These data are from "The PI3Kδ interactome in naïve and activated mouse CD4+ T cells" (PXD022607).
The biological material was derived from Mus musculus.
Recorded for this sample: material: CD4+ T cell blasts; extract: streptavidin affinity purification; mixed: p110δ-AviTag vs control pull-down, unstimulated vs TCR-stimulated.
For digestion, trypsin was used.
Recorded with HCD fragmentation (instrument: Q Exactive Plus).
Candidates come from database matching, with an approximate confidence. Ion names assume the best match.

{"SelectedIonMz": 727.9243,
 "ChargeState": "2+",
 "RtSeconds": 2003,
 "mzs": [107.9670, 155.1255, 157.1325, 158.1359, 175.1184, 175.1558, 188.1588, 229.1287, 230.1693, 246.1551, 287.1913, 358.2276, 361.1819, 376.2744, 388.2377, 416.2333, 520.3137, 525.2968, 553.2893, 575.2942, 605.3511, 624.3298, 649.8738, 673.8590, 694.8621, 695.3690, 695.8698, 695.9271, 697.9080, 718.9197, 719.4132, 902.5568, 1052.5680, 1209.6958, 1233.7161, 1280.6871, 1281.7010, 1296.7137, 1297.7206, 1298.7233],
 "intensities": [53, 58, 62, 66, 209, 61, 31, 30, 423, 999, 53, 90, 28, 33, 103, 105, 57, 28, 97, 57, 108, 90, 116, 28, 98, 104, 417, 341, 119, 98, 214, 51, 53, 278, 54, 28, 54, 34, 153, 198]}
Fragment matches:
y1 +R: 175.1184
y2 +A: 246.1551
y3 +D: 361.1819
y6 +AIK[TMT6plex]: 902.5568
y7 2+ +H: 520.3137
b1 +[TMT6plex]-G: 287.1913
b2 +E: 416.2333
b3 +H: 553.2893
b4 +A: 624.3298
b7 +IK[TMT6plex]D: 1209.6958
b7 2+: 605.3511
y2-NH3: 229.1287
a2: 388.2377
a3: 525.2968
precursor-H2O 2+: 718.9197
precursor-NH3 2+: 719.4132
intact tag: 230.1693
Potential peptides: {"[TMT6plex]-GEHAIK[TMT6plex]DAR": 0.50, "[TMT6plex]-GEHALK[TMT6plex]DAR": 0.50}